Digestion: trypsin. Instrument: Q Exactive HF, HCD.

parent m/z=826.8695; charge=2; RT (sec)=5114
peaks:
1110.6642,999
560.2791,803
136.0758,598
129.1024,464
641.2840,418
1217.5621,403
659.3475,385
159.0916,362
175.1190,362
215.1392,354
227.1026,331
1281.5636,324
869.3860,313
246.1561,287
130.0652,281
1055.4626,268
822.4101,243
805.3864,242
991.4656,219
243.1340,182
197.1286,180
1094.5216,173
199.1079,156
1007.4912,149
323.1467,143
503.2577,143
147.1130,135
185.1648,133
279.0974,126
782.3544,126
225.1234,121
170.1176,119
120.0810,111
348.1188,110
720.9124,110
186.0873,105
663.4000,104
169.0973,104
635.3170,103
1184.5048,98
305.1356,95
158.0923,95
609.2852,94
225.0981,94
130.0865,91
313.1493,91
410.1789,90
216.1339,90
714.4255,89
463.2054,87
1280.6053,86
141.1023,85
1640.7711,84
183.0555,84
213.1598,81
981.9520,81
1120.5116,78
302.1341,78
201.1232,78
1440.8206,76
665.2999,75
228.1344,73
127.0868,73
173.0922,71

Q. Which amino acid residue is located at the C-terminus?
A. R, that is, arginine.

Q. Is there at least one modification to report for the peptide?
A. Reportable modification: yes; oxidation on M8.

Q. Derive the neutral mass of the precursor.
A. 1651.724 Da, obtained as 2 × (m/z − 1.00728).

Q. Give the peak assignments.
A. 175.1190 (y1) | 635.3170 (y5) | 782.3544 (y6) | 869.3860 (y7) | 1055.4626 (y8) | 1184.5048 (y9) | 1281.5636 (y10) | 641.2840 (y10++) | 243.1340 (b2) | 158.0923 (y1-NH3) | 805.3864 (y7-CH4SO) | 991.4656 (y8-CH4SO) | 1120.5116 (y9-CH4SO) | 1217.5621 (y10-CH4SO) | 609.2852 (y10-CH4SO++) | 225.1234 (b2-H2O) | 215.1392 (a2) | 159.0916 (imm. W)

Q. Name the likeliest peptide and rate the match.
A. ELEPEWSM(+15.99)TMVER
Conf.: 0.95
Close rivals: ELEPEWSMTM(+15.99)VER [0.05]
Same sequence; the site is what is uncertain.